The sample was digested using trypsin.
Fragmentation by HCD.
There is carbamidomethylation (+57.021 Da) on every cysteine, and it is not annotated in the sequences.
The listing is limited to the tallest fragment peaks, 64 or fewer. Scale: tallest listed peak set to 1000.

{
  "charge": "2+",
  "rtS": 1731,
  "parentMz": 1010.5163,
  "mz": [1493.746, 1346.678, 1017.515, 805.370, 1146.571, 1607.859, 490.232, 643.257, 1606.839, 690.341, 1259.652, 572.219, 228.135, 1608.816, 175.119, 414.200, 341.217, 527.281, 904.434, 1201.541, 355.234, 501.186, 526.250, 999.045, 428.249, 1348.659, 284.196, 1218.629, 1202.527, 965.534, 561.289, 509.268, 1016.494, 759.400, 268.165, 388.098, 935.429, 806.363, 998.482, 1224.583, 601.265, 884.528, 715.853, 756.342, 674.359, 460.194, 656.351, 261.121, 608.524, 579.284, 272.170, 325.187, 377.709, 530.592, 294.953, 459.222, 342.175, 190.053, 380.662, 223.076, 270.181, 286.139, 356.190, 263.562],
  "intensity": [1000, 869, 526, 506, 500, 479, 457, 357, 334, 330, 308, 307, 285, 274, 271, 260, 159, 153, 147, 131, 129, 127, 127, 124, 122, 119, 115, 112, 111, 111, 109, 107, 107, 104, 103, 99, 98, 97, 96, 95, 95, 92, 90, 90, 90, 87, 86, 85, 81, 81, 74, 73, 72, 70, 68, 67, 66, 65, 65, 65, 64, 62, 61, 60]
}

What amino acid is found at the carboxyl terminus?
It is arginine (R).

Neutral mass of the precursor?
Neutral mass: 2019.018 Da; formula: (m/z − 1.00728) × 2.

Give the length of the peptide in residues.
It contains 18 residues.

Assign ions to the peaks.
[(175.119, "y1"), (561.289, "y5"), (690.341, "y6"), (805.370, "y7"), (904.434, "y8"), (1017.515, "y9"), (509.268, "y9++"), (1146.571, "y10"), (1259.652, "y11"), (1346.678, "y12"), (1493.746, "y13"), (1606.839, "y14"), (414.200, "b4"), (527.281, "b5"), (674.359, "b6"), (656.351, "b6-H2O"), (428.249, "int(EGKL)")]

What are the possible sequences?
- [Acetyl]-GEGKLFSLELVDESGEIR (confidence 0.98)

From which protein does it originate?
Replication protein A 70 kDa DNA-binding subunit (RPA1, P27694), residues 217 to 234.